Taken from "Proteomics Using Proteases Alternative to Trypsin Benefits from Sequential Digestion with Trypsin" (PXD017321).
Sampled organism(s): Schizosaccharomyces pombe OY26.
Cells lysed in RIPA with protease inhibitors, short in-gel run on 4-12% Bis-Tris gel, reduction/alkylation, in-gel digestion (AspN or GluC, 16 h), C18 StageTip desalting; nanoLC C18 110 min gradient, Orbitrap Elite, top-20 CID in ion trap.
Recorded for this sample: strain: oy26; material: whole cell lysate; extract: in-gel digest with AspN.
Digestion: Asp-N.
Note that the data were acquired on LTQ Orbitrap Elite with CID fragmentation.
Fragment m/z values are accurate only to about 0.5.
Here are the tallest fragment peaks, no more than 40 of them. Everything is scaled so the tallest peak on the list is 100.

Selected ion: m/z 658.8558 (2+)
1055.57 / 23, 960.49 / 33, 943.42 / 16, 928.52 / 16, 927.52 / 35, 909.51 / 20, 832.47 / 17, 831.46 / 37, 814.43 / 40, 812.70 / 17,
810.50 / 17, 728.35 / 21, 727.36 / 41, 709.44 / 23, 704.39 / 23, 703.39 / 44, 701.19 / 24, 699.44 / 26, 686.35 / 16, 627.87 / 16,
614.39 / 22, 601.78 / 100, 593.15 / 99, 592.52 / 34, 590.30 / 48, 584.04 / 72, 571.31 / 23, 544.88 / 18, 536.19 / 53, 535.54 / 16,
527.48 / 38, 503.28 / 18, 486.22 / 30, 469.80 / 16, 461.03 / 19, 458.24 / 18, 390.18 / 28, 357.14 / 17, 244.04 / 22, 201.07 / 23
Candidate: DLQEKLSLKEN, probability 0.99
Modifications: none
Error: -1.0 ppm
Intensity explained: 61%
Bonds covered: 9 of 10
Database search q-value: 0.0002
Protein: Methionine aminopeptidase 2 (fma2, O60085)
Location: 13-23
Species: Schizosaccharomyces pombe
Observed mass: 1315.697 Da
Ions assigned: a2 at 201.07, y2-H2O at 244.04, b3 at 357.14, y3 at 390.18, a4 at 458.24, b4 at 486.22, y4 at 503.28, y9++ at 544.88, y5 at 590.30, y10++ at 601.78, b5 at 614.39, y6-NH3 at 686.35, y6 at 703.39, y6 isotope at 704.39, b6-H2O at 709.44, b6 at 727.36, b6 isotope at 728.35, b7 at 814.43, y7 at 831.46, y7 isotope at 832.47, b8-H2O at 909.51, b8 at 927.52, b8 isotope at 928.52, y8-NH3 at 943.42, y8 at 960.49, b9 at 1055.57